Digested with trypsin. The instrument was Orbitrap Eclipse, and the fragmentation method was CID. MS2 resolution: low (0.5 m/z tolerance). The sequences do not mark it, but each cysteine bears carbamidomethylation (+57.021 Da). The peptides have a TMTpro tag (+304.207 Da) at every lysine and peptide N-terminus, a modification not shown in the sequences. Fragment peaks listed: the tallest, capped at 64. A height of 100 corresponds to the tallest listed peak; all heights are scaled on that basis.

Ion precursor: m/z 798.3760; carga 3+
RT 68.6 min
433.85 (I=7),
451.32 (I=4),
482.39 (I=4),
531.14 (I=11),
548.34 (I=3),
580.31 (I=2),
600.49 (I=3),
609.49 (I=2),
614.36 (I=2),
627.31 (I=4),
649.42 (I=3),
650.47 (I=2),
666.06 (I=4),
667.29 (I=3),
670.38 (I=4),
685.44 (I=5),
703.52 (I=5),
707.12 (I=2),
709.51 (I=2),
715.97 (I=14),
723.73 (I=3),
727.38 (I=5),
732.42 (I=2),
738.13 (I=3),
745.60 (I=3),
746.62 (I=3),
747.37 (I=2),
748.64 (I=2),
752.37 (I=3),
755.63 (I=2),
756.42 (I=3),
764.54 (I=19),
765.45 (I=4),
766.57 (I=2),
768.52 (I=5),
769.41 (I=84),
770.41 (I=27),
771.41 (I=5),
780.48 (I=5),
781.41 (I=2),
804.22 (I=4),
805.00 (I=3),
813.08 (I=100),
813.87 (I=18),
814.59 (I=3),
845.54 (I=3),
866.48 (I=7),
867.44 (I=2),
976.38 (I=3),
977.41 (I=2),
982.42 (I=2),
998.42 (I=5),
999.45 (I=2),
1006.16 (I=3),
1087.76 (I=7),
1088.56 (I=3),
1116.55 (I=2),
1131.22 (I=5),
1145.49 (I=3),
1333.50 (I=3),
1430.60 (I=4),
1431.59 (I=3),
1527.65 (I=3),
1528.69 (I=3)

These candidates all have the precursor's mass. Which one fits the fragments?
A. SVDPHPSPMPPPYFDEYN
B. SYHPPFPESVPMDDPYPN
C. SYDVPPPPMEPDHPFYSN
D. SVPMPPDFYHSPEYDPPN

C
Match counts for b and y ions: 5 for A, 3 for B, 15 for C and 5 for D.

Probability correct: 0.99
Peaks accounted for: 813.08: y14++; 769.41: b4; 770.41: b4 isotope; 764.54: y13++; 715.97: y12++; 531.14: b7++; 1087.76: b16++; 866.48: b5; 1131.22: b17++; 627.31: y5; 1430.60: y12; 670.38: b3; 976.38: y8; 1527.65: y13; 1528.69: y13 isotope; 1431.59: y12 isotope; 1006.16: b15++; 1333.50: y11; 867.44: b5 isotope; 747.37: y6-NH3; 977.41: y8 isotope